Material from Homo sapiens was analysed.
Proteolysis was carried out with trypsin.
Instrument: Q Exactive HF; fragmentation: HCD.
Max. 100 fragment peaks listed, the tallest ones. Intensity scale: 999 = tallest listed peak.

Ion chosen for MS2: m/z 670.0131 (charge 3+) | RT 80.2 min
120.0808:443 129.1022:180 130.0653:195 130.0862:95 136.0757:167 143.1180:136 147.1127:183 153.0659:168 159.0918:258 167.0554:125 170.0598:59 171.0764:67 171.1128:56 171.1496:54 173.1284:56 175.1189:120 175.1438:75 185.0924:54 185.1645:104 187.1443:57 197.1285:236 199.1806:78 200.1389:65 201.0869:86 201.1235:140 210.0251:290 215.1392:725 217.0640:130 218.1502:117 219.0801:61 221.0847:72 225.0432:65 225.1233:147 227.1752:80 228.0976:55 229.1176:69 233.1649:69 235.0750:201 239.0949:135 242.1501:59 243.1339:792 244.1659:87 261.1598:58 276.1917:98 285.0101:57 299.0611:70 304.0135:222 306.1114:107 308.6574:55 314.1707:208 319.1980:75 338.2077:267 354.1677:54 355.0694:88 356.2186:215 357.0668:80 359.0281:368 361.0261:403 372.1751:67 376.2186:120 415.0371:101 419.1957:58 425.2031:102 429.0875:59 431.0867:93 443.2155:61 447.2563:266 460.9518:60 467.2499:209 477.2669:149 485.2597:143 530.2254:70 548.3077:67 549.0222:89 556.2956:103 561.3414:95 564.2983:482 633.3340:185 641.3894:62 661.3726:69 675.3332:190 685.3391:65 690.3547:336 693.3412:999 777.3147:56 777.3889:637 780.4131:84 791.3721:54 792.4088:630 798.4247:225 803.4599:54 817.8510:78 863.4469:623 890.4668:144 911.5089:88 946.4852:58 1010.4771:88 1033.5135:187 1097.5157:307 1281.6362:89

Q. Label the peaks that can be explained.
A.
ion	m/z
y1 +K	147.1127
y2 +A	218.1502
y3 +T	319.1980
y4 +G	376.2186
y5 +T	477.2669
y6 +S	564.2983
y7 +E	693.3412
y8 +V	792.4088
y9 +A	863.4469
y10 +M[+15.9949]	1010.4771
y11 +S	1097.5157
y13 +AL	1281.6362
b2 +EL	243.1339
b3 +L	356.2186
b4 +E	485.2597
b7 +LEA	798.4247
b8 +L	911.5089
y1-18	129.1022
y1-17	130.0862
y2-18	200.1389
y2-17	201.1235
y7-18	675.3332
y10-64	946.4852
y11-64	1033.5135
b2-18	225.1233
b3-18	338.2077
b4-18	467.2499
b7-18	780.4131
a2	215.1392
int. AV-28	143.1180
int. AV	171.1128
int. LL-28	199.1806
int. EA	201.0869
int. SM[+15.9949]-18	217.0640
int. M[+15.9949]A	219.0801
int. LL	227.1752
int. VE	229.1176
int. SM[+15.9949]	235.0750
int. SM[+15.9949]A	306.1114
int. LEA	314.1707
int. ELE-18	354.1677
int. ELE	372.1751
int. ALSM[+15.9949]	419.1957
int. ELEA	443.2155

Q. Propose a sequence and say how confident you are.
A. ELLELEALSM[+15.9949]AVESTGTAK 99%

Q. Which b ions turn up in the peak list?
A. b2, b3, b4, b7 and b8.

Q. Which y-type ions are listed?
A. y1, y2, y3, y4, y5, y6, y7, y8, y9, y10, y11 and y13.